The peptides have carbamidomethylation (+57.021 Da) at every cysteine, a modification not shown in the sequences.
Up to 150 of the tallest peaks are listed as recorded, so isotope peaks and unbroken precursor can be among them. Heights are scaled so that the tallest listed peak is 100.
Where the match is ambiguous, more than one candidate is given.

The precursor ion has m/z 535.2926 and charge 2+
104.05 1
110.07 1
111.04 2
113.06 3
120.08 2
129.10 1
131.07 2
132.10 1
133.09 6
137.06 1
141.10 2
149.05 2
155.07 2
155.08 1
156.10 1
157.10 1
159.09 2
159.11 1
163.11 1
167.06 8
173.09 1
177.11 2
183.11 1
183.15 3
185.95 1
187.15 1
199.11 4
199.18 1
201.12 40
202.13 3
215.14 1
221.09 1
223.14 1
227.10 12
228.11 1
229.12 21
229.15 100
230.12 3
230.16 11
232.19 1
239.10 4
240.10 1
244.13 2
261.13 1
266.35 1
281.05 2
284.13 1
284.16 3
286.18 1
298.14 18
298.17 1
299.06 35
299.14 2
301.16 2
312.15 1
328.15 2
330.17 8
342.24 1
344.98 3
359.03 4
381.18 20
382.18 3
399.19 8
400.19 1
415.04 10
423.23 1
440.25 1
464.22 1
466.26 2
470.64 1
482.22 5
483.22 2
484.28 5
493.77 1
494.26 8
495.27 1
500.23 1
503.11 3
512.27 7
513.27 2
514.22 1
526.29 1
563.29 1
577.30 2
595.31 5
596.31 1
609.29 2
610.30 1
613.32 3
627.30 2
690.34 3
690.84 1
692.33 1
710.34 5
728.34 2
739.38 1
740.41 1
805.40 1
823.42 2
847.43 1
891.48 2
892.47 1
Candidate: DITPEATLPL
Posterior probability: 0.99
Chemical formula: C48H80N10O17; Precursor error: +0.3 ppm; Explained intensity: 57%; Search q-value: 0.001; Precursor neutral mass: 1068.571 Da; Order not shown by the fragments: D1-I2, P4-A6
Identified fragments: 132.10 -> y1, 155.08 -> int. AT-H2O, 173.09 -> int. AT, 199.11 -> int. TP, 201.12 -> a2, 202.13 -> a2+i, 215.14 -> int. IT, 227.10 -> int. PE, 228.11 -> int. PE+i, 229.12 -> b2, 229.15 -> y2, 230.12 -> b2+i, 230.16 -> y2+i, 286.18 -> int. ATL, 298.14 -> int. PEA, 299.14 -> int. PEA+i, 312.15 -> b3-H2O, 328.15 -> int. TPE, 330.17 -> b3, 342.24 -> y3, 399.19 -> int. TPEA, 400.19 -> int. TPEA+i, 512.27 -> int. PEATL, 513.27 -> int. PEATL+i, 526.29 -> parent-H2O^2, 609.29 -> b6-H2O, 610.30 -> b6-H2O+i, 627.30 -> b6, 710.34 -> b7-H2O, 728.34 -> b7, 740.41 -> y7, 823.42 -> b8-H2O

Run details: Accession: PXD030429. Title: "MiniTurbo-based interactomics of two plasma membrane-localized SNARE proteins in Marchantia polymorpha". Taxonomy: Marchantia polymorpha. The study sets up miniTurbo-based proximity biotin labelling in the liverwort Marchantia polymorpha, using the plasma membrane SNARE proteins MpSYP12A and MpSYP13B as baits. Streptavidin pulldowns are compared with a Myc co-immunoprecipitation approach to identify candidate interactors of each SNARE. The proteins were cleaved with trypsin. The instrument in this experiment was Q Exactive; ions were fragmented by HCD.